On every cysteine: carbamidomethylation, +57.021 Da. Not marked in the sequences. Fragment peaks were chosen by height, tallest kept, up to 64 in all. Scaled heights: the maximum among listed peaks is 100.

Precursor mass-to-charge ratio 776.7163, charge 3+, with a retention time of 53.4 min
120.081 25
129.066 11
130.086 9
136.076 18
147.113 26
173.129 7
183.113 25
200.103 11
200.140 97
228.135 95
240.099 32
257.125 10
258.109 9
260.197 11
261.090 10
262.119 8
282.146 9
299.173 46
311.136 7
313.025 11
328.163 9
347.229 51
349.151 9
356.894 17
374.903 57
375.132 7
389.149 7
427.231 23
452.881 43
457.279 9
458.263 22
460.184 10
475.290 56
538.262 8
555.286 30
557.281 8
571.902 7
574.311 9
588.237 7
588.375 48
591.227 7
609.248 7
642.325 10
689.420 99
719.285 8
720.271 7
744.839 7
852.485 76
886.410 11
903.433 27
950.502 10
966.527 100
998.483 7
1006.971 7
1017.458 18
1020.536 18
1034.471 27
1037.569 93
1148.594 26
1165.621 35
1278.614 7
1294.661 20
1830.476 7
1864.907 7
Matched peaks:
147.113: y(1)
260.197: y(2)
347.229: y(3)
475.290: y(4)
588.375: y(5)
689.420: y(6)
852.485: y(7)
966.527: y(8)
1037.569: y(9)
1165.621: y(10)
1294.661: y(11)
228.135: b(2)
299.173: b(3)
427.231: b(4)
555.286: b(5)
642.325: b(6)
903.433: b(8)
1034.471: b(9)
130.086: y(1)-NH3
457.279: y(4)-H2O
458.263: y(4)-NH3
1020.536: y(9)-NH3
1148.594: y(10)-NH3
574.311: y(10)-H2O^2
1006.971: y(17)-NH3^2
282.146: b(3)-NH3
538.262: b(5)-NH3
886.410: b(8)-NH3
1017.458: b(9)-NH3
200.140: a(2)
200.103: int(AQ)
240.099: int(EQ-H2O)
257.125: int(QQ)
258.109: int(EQ)
261.090: int(ME)
262.119: int(FN)
328.163: int(AQQ)
349.151: int(SFN)
375.132: int(NME)
389.149: int(MEQ)
460.184: int(MEQA)
120.081: imm(F)
136.076: imm(Y)
Peptide matches:
#1 NLAQQSFNMEQANYTIQSLK, 99%
Modifications: none | Elemental formula: C100H158N28O34S | Theoretical neutral mass: 2327.1216 Da | Error: +2.3 ppm | Intensity explained: 82% | Bond coverage: 17 of 19 | Measured neutral mass: 2327.127 Da | Order not shown by the fragments: N1-L2, F7-N8

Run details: The sample analysed here came from Homo sapiens. Precursor fragmentation: HCD.